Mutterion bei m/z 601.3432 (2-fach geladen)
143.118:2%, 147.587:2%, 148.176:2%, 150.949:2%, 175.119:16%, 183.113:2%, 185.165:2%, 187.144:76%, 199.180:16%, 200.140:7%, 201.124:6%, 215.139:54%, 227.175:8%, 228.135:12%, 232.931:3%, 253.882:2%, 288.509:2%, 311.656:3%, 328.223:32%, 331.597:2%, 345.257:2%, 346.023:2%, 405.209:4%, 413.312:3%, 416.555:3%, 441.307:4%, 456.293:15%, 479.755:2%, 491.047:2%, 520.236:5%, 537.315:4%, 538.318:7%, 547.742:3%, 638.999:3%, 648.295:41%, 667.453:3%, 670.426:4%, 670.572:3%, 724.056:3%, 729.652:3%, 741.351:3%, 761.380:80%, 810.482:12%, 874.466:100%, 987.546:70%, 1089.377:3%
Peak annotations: {"175.12": "y1", "405.21": "y3", "520.24": "y4", "648.30": "y5", "761.38": "y6", "874.47": "y7", "987.55": "y8", "215.14": "b2", "328.22": "b3", "441.31": "b4", "187.14": "a2", "413.31": "a4", "199.18": "internal-LL-CO", "227.18": "internal-LL"}
Assignment: TLLLLQDTER (99%)
Chemical formula: C52H92N14O18; Intensity explained: 80%

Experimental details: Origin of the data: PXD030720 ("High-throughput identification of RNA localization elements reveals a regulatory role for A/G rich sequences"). Organism(s): Mus musculus. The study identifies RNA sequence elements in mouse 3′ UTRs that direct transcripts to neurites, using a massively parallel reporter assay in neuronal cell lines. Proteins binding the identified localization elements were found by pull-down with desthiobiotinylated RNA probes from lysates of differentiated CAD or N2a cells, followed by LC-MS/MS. The sample: material: RNA pull-down eluate from differentiated neuronal cell lysate; extract: desthiobiotinylated RNA affinity purification. Cleaved with trypsin. The data come from Q Exactive HF. The software merged each recognised isotope cluster into one peak at charge 1.